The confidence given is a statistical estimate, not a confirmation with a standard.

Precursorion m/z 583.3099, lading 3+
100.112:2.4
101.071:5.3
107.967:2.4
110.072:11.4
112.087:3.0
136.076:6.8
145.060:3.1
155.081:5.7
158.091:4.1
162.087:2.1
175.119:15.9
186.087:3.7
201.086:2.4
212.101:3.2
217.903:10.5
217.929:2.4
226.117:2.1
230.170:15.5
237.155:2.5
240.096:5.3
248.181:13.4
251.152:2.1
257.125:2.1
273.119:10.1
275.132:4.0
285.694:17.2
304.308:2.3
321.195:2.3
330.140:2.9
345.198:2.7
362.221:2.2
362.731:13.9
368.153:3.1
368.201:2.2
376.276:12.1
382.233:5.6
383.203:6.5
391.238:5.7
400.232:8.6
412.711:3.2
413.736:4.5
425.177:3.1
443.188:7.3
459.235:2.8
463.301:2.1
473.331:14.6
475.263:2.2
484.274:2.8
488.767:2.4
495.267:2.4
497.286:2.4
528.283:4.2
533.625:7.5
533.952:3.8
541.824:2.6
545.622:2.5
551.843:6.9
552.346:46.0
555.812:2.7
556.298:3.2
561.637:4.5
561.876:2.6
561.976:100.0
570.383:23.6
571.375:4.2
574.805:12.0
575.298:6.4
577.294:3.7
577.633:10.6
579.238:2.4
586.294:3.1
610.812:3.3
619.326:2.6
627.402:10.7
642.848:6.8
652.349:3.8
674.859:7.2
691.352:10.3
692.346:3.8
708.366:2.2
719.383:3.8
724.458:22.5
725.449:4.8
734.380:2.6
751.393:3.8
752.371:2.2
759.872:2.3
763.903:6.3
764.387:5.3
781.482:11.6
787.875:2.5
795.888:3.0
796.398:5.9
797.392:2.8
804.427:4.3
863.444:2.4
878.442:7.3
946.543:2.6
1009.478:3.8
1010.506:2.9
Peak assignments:
175.119 y(1)+ +R
400.232 y(4)+ +PGA
528.283 y(5)+ +Q
691.352 y(6)+ +Y
804.427 y(7)+ +L
345.198 b(1)+ +(tmt)-D
251.152 b(2)++ +R
610.812 b(8)++
674.859 b(9)++ +Q
158.091 y(1)-NH3+
383.203 y(4)-NH3+
484.274 b(2)-NH3+
652.349 b(4)-NH3+
561.976 p-CH4SO+++
577.294 p-H2O+++
577.633 p-NH3+++
101.071 imm. Q
112.087 imm. R-NH3
136.076 imm. Y
230.170 tag ion
Best candidate: (tmt)-DRPAM(ox)QLYQPGAR
Probability correct: 0.90
Mods: a TMT 6/10/11-plex tag on the N-terminus and oxidation on M5
Theoretical neutral mass: 1746.9038 Da
Mass error: +2.3 ppm
Backbone bonds with an ion: 7 of 12
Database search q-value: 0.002
Species: Rattus norvegicus
Neutral mass: 1746.908 Da

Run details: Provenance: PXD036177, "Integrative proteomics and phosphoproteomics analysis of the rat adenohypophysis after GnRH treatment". Sample from Rattus norvegicus. Conditions of this sample: material: adenohypophysis; multiplexed conditions: negative control and GnRH (gonadorelin) treated. The sample was digested using trypsin. These are HCD spectra acquired on Q Exactive HF.